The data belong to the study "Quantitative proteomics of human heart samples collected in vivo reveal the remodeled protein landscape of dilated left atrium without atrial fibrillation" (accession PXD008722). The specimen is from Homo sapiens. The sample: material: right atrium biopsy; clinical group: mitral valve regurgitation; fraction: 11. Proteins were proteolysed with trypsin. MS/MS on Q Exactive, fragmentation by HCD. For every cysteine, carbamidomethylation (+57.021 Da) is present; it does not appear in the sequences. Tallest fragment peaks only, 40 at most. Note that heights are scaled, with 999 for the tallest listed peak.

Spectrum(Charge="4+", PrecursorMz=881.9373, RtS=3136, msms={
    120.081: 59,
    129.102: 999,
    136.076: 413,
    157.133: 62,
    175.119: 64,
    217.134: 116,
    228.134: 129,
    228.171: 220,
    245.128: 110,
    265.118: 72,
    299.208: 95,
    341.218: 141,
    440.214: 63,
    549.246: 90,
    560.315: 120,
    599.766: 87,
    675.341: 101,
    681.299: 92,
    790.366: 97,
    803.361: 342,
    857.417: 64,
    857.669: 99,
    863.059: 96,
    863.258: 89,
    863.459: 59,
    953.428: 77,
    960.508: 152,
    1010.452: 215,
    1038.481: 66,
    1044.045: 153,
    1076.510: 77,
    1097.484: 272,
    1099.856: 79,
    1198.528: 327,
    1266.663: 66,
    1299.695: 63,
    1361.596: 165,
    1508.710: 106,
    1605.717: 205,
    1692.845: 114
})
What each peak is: y_1+ +R (175.119); y_4+ +KQE (560.315); y_5+ +D (675.341); y_6+ +D (790.366); y_7+ +Y (953.428); y_8+ +G (1010.452); y_9+ +S (1097.484); y_9++ (549.246); y_10+ +T (1198.528); y_10++ (599.766); y_11+ +Y (1361.596); y_11++ (681.299); y_13+ +PF (1605.717); y_13++ (803.361); y_25+++ (1038.481); y_27+++ +AI (1099.856); b_2+ +VK (228.171); b_3+ +A (299.208); b_16++ (960.508); int(PF-CO) (217.134); int(PF) (245.128); int(TY) (265.118); imm. F (120.081); imm. Y (136.076)
Peptide: VKAIYDIERPDLITYEPFYTSGYDDKQER, 90%
Calculated monoisotopic mass: 3523.7147 Da; Precursor mass error: +1.5 ppm; Share of listed intensity explained: 60%; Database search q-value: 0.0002; Protein: Actin-binding LIM protein 1 (ABLIM1, O14639); Position in protein: 392-420; Organism: Homo sapiens; Neutral mass: 3523.720 Da; Order taken from the database: V1-K2, Y5-E16, P17-F18, K26-E28